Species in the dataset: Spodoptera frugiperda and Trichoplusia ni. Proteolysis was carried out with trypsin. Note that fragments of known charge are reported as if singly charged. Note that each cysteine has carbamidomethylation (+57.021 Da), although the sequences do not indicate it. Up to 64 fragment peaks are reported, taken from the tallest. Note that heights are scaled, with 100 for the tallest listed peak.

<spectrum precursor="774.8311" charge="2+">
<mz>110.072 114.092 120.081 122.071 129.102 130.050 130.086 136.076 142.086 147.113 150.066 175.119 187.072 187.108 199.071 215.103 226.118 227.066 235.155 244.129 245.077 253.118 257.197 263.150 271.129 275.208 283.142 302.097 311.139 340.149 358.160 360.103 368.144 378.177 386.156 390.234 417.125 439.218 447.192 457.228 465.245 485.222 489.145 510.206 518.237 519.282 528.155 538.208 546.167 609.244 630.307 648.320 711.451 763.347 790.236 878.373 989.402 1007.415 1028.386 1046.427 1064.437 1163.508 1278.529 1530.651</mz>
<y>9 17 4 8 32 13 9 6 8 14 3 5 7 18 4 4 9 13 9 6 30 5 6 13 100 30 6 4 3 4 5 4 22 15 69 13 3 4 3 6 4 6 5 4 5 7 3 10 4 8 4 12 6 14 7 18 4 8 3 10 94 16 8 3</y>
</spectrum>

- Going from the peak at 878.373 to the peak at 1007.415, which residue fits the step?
  Gap of 129.042 observed, consistent with residue mass 129.043 for glutamate (E).

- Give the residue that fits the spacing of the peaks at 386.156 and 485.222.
  The gap comes to 99.066. The residue that fits is valine (V), residue mass 99.068.

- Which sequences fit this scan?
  {"(+27.99)-IEDVGEDDEEDKK": 0.85}

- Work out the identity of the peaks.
  114.09 = a1; 129.10 = y1-H2O; 130.09 = y1-NH3; 142.09 = b1; 147.11 = y1; 187.07 = int. GE; 187.11 = int. DV-CO; 215.10 = int. DV; 227.07 = int. ED-H2O; 244.13 = int. DK; 245.08 = int. ED; 253.12 = b2-H2O; 257.20 = y2-H2O; 271.13 = b2; 275.21 = y2; 302.10 = int. GED; 358.16 = a3; 360.10 = int. EDD; 368.14 = b3-H2O; 386.16 = b3; 390.23 = y3; 417.13 = int. GEDD; 457.23 = a4; 485.22 = b4; 489.15 = int. EDDE; 519.28 = y4; 630.31 = y5-H2O; 648.32 = y5; 763.35 = y6; 878.37 = y7; 989.40 = y8-H2O; 1007.42 = y8; 1046.43 = y9-H2O; 1064.44 = y9; 1163.51 = y10; 1278.53 = y11